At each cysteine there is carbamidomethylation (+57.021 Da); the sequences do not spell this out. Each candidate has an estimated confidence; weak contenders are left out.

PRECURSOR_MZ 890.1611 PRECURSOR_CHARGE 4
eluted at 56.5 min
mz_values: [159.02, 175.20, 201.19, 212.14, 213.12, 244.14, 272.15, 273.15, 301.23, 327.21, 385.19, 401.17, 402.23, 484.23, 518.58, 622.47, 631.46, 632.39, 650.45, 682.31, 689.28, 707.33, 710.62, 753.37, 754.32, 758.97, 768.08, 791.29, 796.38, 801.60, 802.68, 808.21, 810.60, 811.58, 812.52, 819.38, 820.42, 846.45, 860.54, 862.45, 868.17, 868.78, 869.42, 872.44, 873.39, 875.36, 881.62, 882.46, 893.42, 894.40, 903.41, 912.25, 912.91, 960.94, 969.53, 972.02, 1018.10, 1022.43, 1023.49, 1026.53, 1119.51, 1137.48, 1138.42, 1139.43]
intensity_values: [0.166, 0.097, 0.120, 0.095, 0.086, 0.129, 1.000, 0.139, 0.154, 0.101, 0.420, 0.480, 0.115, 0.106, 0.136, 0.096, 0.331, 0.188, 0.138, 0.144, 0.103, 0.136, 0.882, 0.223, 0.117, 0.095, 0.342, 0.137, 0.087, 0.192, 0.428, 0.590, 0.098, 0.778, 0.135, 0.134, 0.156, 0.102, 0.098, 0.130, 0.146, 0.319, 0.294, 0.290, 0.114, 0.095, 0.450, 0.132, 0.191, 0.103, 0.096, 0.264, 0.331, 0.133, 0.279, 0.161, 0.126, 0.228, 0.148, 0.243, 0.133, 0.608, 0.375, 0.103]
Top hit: EVRPPAGWEDPNGTNNSDSN(+0.98)GTPQAPRPVDEPR
P(correct): 80%
Other possibilities: EVRPPAGWEDPNGTNNSDSNGTPQ(+0.98)APRPVDEPR (10%)
These differ only in where the modification sits.
Precursor neutral mass: 3556.615 Da
Peak assignments, assuming the first:
immonium W 159.02
y1 175.20
y3++ or a2 201.19
y2 272.15
b3 385.19
y3 401.17
y3 iso1 402.23
y11++ 631.46
b6 650.45
b7 707.33
y13++ 710.62
y14++ 768.08
y15++ 811.58
y16++ 868.78
b8 893.42
b8 iso1 894.40
y17++ 912.91
y18++ 969.53
b9 1022.43
b9 iso1 1023.49
y19++ 1026.53
b10-H2O 1119.51
b10 1137.48
b10 iso1 1138.42

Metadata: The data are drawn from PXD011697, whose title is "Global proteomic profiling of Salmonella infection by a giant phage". The sample comes from Salmonella phage SPN3US. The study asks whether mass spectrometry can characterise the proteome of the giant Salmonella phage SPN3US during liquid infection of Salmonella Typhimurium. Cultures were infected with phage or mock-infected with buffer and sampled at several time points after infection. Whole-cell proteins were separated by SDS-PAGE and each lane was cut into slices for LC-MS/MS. Experimental condition: material: cells; medium: M9CA medium with glucose. Protease: trypsin. What were the spectra measured on? Orbitrap Fusion Lumos. MS2 resolution: low (0.5 m/z tolerance).